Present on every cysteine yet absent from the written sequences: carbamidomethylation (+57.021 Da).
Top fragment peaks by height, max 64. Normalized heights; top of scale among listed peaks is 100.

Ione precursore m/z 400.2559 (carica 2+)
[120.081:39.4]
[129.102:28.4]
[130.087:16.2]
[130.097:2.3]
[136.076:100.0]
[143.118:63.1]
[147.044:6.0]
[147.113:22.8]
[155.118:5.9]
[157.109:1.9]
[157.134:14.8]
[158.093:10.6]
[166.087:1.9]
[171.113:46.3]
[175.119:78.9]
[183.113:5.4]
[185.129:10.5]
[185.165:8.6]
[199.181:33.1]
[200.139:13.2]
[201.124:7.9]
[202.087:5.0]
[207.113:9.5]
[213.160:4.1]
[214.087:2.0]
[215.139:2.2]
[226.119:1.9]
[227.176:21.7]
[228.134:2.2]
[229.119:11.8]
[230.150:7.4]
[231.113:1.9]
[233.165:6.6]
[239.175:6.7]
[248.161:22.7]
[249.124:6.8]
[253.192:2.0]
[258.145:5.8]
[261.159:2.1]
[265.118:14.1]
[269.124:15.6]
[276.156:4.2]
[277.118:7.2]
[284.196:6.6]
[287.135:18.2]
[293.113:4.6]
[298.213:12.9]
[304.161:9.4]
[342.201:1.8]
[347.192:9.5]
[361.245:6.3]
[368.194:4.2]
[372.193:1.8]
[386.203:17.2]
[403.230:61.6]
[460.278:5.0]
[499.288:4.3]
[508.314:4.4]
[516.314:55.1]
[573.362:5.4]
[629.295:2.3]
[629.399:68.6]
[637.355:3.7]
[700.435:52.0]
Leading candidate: VALIVER (confident)
Modifications: none | Theoretical neutral mass: 798.4963 Da | Matched intensity: 60% | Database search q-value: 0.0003 | Protein match: SPFH domain/Band 7 family protein (TDE_0704, Q73PU2) | Organism: Treponema denticola | Order taken from the database: none
Assigned peaks: 175.12 -> y1 | 304.16 -> y2 | 403.23 -> y3 | 516.31 -> y4 | 629.40 -> y5 | 700.44 -> y6 | 171.11 -> b2 | 284.20 -> b3 | 157.11 -> y1-H2O | 158.09 -> y1-NH3 | 287.14 -> y2-NH3 | 386.20 -> y3-NH3 | 499.29 -> y4-NH3 | 143.12 -> a2 | 157.13 -> int. AL-CO | 185.13 -> int. AL | 185.17 -> int. IV-CO | 199.18 -> int. LI-CO | 201.12 -> int. VE-CO | 213.16 -> int. IV | 227.18 -> int. LI | 229.12 -> int. VE | 298.21 -> int. ALI | 342.20 -> int. IVE

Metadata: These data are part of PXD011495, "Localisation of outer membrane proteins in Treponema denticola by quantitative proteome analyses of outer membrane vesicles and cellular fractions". The sample originates from Treponema denticola ATCC 35405. Digestion: trypsin. Instrument and fragmentation method: Q Exactive, HCD.